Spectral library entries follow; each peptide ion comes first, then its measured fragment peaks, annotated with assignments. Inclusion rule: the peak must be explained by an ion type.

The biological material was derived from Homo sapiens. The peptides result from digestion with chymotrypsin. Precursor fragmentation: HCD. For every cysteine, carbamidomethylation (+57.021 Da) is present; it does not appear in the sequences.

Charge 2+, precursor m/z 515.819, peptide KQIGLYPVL
132.1022/25 [y1]
136.0760/13 [imm Y]
143.1182/7 [internal-IG-CO]
169.1339/14 [internal-PV-CO]
171.1131/5 [internal-IG]
197.1288/14 [internal-PV]
231.1708/4 [y2]
239.1507/1 [b2-H2O]
240.1348/2 [b2-NH3]
242.1503/1 [internal-QI]
257.1615/1 [b2]
261.1239/2 [internal-YP]
284.1975/3 [internal-IGL]
328.2238/18 [y3]
352.2112/2 [b6^2]
360.1925/1 [internal-YPV]
370.2456/3 [b3]
400.7378/3 [b7^2]
412.2570/2 [internal-QIGL]
427.2674/2 [b4]
447.2609/3 [internal-IGLY]
491.2873/6 [y4]
512.3564/2 [a5]
540.3513/18 [b5]
675.4200/5 [a6]
685.4040/5 [b6-H2O]
686.3893/5 [b6-NH3]
703.4144/100 [b6]
800.4659/3 [b7]
871.5403/3 [a8]
899.5352/15 [b8]
Assignment confidence: secure

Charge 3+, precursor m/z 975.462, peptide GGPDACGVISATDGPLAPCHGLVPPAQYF
166.0864/7 [y1]
183.1493/2 [internal-PL-CO]
201.1235/3 [internal-IS]
211.1443/2 [internal-PL]
266.1503/6 [internal-PPA]
282.1818/3 [internal-PLA]
297.1563/5 [internal-PAQ]
327.1308/2 [b4]
329.1504/20 [y2]
394.2096/22 [internal-PPAQ]
398.1683/4 [b5]
439.1987/3 [y3-H2O]
557.2737/9 [internal-PPAQY]
558.1995/3 [b6]
565.2567/4 [internal-PCHGL]
625.3005/5 [y5]
664.3258/20 [internal-PCHGLV]
686.2963/2 [a8]
696.2795/6 [b8-H2O]
705.3274/3 [y6-NH3]
714.2898/11 [b8]
722.3533/100 [y6]
799.3806/2 [a9]
809.3644/3 [b9-H2O]
827.3756/10 [b9]
914.4058/3 [b10]
1052.4852/3 [b22^2]
1102.0219/9 [b23^2]
1201.5225/3 [b13]
1258.5387/3 [b14]
1298.6248/4 [b27^2]
1385.6746/4 [y12]
1521.7084/3 [b17-H2O]
1539.7166/4 [b17]
Assignment confidence: secure

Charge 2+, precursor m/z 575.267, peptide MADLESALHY
110.0716/19 [imm H]
136.0760/3 [imm Y]
175.0904/99 [a2]
182.0816/4 [y1]
187.0718/3 [internal-AD]
201.1238/20 [internal-DL-CO]
203.0853/57 [b2]
215.1396/4 [internal-LE-CO]
223.1559/2 [internal-LH-CO]
229.1188/9 [internal-DL]
243.1345/7 [internal-LE]
251.1509/9 [internal-LH]
254.1505/2 [internal-SAL-H2O]
270.1090/3 [internal-ESA-H2O]
272.1611/2 [internal-SAL]
288.1197/2 [internal-ESA]
300.1563/5 [internal-ADL]
301.1304/9 [y2-H2O]
318.1128/96 [b3]
319.1410/98 [y2]
322.1883/3 [internal-ALH]
330.1669/2 [internal-LES]
358.1619/6 [internal-DLE]
401.2042/4 [internal-LESA]
403.2022/14 [a4]
409.2206/11 [internal-SALH]
416.7150/2 [y7^2]
429.1993/4 [internal-ADLE]
431.1973/5 [b4]
432.2256/21 [y3]
503.2627/13 [y4]
560.2404/2 [b5]
572.2845/3 [y5-H2O]
590.2950/54 [y5]
701.3271/19 [y6-H2O]
719.3375/63 [y6]
814.4105/2 [y7-H2O]
832.4219/40 [y7]
929.4382/9 [y8-H2O]
947.4487/100 [y8]
1000.4752/7 [y9-H2O]
1018.4860/61 [y9]
Assignment confidence: secure

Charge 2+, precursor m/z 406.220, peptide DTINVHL
88.0398/11 [a1]
110.0719/39 [imm H]
132.1026/2 [y1]
187.1449/17 [internal-TI-CO]
189.0878/71 [a2]
197.1293/9 [internal-TI-H2O]
199.0721/11 [b2-H2O]
209.1406/3 [internal-VH-CO]
215.1399/2 [internal-TI]
217.0828/25 [b2]
228.1352/12 [internal-IN]
237.1356/12 [internal-VH]
251.1513/12 [y2-H2O]
269.1620/100 [y2]
298.1830/2 [y5^2]
312.1567/5 [b3-H2O]
327.2041/3 [internal-INV]
329.1833/1 [internal-TIN]
350.2203/1 [y3-H2O]
351.1790/19 [internal-NVH]
368.2308/16 [y3]
397.2153/1 [parent-H2O^2]
426.2001/2 [b4-H2O]
464.2636/14 [y4-H2O]
465.2475/6 [y4-NH3]
482.2742/39 [y4]
525.2690/1 [b5-H2O]
595.3585/25 [y5]
Assignment confidence: secure

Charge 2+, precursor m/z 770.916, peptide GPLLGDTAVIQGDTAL
132.1022/26 [y1]
145.0975/6 [internal-TA-CO]
155.0818/19 [b2]
173.0924/19 [internal-TA]
183.1496/9 [internal-PL-CO]
203.1394/34 [y2]
211.1445/11 [internal-PL]
227.1759/9 [internal-LL]
240.1711/7 [a3]
242.1504/23 [internal-IQ]
256.0934/32 [internal-GDT-H2O]
268.1661/42 [b3]
274.1040/20 [internal-GDT]
301.1151/18 [internal-QGD]
304.1874/7 [y3]
345.1414/19 [internal-GDTA]
353.2556/24 [a4]
381.2505/22 [b4]
402.1631/12 [internal-QGDT]
414.1996/15 [internal-IQGD]
438.2723/7 [b5]
458.2258/15 [y5-H2O]
496.2780/9 [internal-PLLGD]
535.2893/6 [b6-H2O]
553.2994/20 [b6]
586.2845/27 [y6-H2O]
604.2950/28 [y6]
636.3367/7 [b7-H2O]
654.3473/12 [b7]
697.3901/7 [a8]
707.3738/18 [b8-H2O]
717.3792/24 [y7]
725.3843/33 [b8]
796.4572/10 [a9]
806.4421/38 [b9-H2O]
824.4528/100 [b9]
919.5262/20 [b10-H2O]
937.5367/58 [b10]
1047.5837/8 [b11-H2O]
1065.5953/32 [b11]
1237.6443/12 [b13]
1320.6808/12 [b14-H2O]
Assignment confidence: secure

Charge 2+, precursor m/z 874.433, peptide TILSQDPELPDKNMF
166.0867/5 [y1]
187.1446/60 [a2]
201.1239/9 [internal-LS]
213.0876/3 [internal-DP]
215.1396/69 [b2]
216.0985/5 [internal-SQ]
227.1032/6 [internal-PE]
244.0935/8 [internal-QD]
246.0914/4 [internal-NM]
297.1277/6 [y2]
311.1723/3 [internal-LSQ-H2O]
328.2242/21 [b3]
329.1830/5 [internal-LSQ]
331.1259/14 [internal-SQD]
340.1878/7 [internal-PEL]
341.1832/19 [internal-PDK]
342.1307/3 [internal-DPE]
397.2460/5 [b4-H2O]
415.2567/8 [b4]
444.2105/27 [internal-LSQD]
454.2678/3 [internal-LPDK]
455.2260/12 [internal-PDKN]
525.3049/4 [b5-H2O]
539.2664/9 [y4]
543.3156/3 [b5]
545.7672/3 [y9^2]
552.2683/2 [internal-PELPD]
586.2672/23 [internal-PDKNM]
640.3322/6 [b6-H2O]
654.2938/4 [y5]
658.3429/18 [b6]
680.3635/7 [internal-PELPDK]
733.3361/6 [y6-H2O]
734.3208/12 [y6-NH3]
751.3466/100 [y6]
767.3680/4 [y13^2]
791.8943/3 [b14^2]
864.4307/21 [y7]
884.4377/9 [b8]
979.5114/8 [b9-H2O]
993.4736/3 [y8]
997.5223/15 [b9]
1072.5165/3 [y9-H2O]
1073.5017/9 [y9-NH3]
1090.5261/83 [y9]
1188.5309/4 [y10-NH3]
1205.5540/20 [y10]
1316.5876/7 [y11-NH3]
1333.6121/6 [y11]
1403.6222/4 [y12-NH3]
1420.6445/31 [y12]
1451.7399/4 [b13]
1516.7061/4 [y13-NH3]
1533.7281/19 [y13]
Assignment confidence: secure